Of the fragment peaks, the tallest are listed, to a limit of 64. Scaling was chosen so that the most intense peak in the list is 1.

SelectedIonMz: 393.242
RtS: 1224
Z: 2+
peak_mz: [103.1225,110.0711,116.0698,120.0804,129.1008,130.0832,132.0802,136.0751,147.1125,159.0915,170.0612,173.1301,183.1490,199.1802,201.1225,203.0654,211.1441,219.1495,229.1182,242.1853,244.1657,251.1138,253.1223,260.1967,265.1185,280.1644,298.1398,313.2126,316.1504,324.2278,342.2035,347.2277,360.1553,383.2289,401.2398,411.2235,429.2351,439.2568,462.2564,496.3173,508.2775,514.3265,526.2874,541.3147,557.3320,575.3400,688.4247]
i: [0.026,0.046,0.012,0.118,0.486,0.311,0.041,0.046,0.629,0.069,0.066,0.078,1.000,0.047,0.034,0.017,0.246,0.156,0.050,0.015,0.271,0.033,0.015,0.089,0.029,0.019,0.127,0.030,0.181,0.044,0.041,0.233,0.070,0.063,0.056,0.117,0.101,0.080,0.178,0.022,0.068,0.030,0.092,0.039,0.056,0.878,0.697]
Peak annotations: y1-H2O (129.1008), y1 (147.1125), internal SI-CO (173.1301), a2 (183.1490), internal SI (201.1225), internal DS (203.0654), b2 (211.1441), internal LD (229.1182), y2-H2O (242.1853), y2 (260.1967), internal LDS-H2O (298.1398), internal LDS (316.1504), b3 (324.2278), internal ILD (342.2035), y3 (347.2277), internal ILDS (429.2351), b4 (439.2568), y4 (462.2564), b5-H2O (508.2775), b5 (526.2874), y5-H2O (557.3320), y5 (575.3400), y6 (688.4247)
Ranked matches:
#1 PILDSIK [95%]
Modifications: none | Calculated monoisotopic mass: 784.4695 Da | Intensity explained: 76% | Backbone bonds with an ion: 6 of 6 | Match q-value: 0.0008 | Termini: one end was not made by the enzyme | Order not shown by the fragments: none

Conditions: Enzyme: trypsin.